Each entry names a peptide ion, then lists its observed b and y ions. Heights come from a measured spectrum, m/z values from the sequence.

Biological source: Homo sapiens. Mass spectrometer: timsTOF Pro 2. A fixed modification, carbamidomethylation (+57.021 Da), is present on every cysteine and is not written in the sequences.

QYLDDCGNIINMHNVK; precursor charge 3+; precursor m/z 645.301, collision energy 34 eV
292.129 41 b2
484.771 100 y8 2+
497.283 55 y4
628.324 59 y5
650.318 48 y11 2+
742.366 41 y6
765.345 20 y13 2+
795.298 57 b6
821.887 34 y14 2+
852.319 44 b7
855.451 98 y7
966.362 23 b8
968.535 43 y8
1082.578 30 y9
1139.599 45 y10

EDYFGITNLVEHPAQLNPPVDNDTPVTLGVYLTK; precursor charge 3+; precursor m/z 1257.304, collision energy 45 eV
361.245 40 y3
524.308 82 y4
555.209 72 b4
612.230 66 b5
914.988 90 y17 2+
971.471 61 b17 2+
1019.997 48 b18 2+
1090.651 41 y10
1092.581 100 y20 2+
1152.557 61 b10
1176.626 43 y22 2+
1359.211 98 y25 2+
1418.659 37 b12
1535.795 66 y14
1545.756 95 b28 2+

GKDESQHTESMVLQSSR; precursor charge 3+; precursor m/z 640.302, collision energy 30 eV
349.183 75 y3
442.199 22 b8 2+
477.242 37 y4
506.720 55 b9 2+
550.236 100 b10 2+
590.326 40 y5
615.756 55 b11 2+
637.812 82 y11 2+
645.284 35 b6
665.291 65 b12 2+
689.394 29 y6
721.833 30 b13 2+
745.357 44 y13 2+
782.343 64 b7
809.878 65 y14 2+
867.392 54 y15 2+
872.894 44 b16 2+
907.467 38 y8
1012.433 40 b9
1036.509 27 y9
1137.557 21 y10
1274.616 37 y11

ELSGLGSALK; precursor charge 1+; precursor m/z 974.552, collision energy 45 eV
331.234 78 y3
475.287 27 y5
644.325 66 b7
645.393 52 y7
715.362 100 b8
828.446 90 b9

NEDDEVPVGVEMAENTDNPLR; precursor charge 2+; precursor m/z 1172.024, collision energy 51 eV
244.093 39 b2
359.120 61 b3
474.147 57 b4
499.299 50 y4
603.189 100 b5
614.326 44 y5
702.258 48 b6
799.310 27 b7
829.416 24 y7
898.379 29 b8
958.459 30 y8
1029.496 21 y9
1054.469 57 b10
1289.579 46 y11
1388.647 72 y12
1445.669 35 y13
1514.631 32 b14
1641.790 20 y15

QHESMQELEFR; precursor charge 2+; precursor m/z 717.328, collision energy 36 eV
266.125 77 b2
322.187 62 y2
451.230 100 y3
821.415 60 y6
870.341 80 b7
952.456 50 y7
1039.488 90 y8
1168.530 53 y9
1259.536 54 b10
1305.589 7 y10

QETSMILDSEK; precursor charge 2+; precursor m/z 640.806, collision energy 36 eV
276.155 48 y2
363.187 77 y3
446.188 59 b4
478.214 79 y4
577.229 41 b5
591.298 84 y5
704.383 100 y6
803.397 31 b7
835.423 66 y7
922.455 23 y8
1023.503 26 y9

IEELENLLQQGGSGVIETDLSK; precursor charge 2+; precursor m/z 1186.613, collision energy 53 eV
563.304 63 y5
614.303 30 b5
692.346 29 y6
728.346 53 b6
805.430 39 y7
841.430 40 b7
904.499 39 y8
954.514 13 b8
1048.552 100 y10
1105.573 36 y11
1162.595 32 y12
1290.654 33 y13
1531.796 53 y15

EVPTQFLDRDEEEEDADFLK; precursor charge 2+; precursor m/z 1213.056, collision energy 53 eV
407.265 100 y3
522.292 31 y4
593.329 56 y5
708.356 57 y6
966.441 69 y8

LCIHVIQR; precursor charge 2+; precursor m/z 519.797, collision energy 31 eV
274.122 45 b2
416.262 19 y3
515.330 39 y4
524.265 29 b4
623.333 26 b5
652.389 31 y5
765.473 100 y6
864.476 16 b7
925.504 20 y7

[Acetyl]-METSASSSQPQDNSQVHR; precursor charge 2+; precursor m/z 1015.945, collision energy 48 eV
303.101 75 b2
312.178 88 y2
404.149 92 b3
411.246 50 y3
491.181 70 b4
539.305 100 y4
562.218 77 b5
626.337 31 y5
649.250 17 b6
736.282 61 b7
740.380 91 y6
823.314 79 b8
855.407 68 y7
983.465 83 y8
1080.518 71 y9
1208.577 19 y10
1382.641 49 y12
1469.673 60 y13
1540.710 47 y14
1627.742 30 y15

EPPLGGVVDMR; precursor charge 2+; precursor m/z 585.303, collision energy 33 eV
306.159 51 y2
421.186 62 y3
520.255 39 y4
619.323 79 y5
676.345 32 y6
733.366 97 y7
846.450 42 y8
943.503 100 y9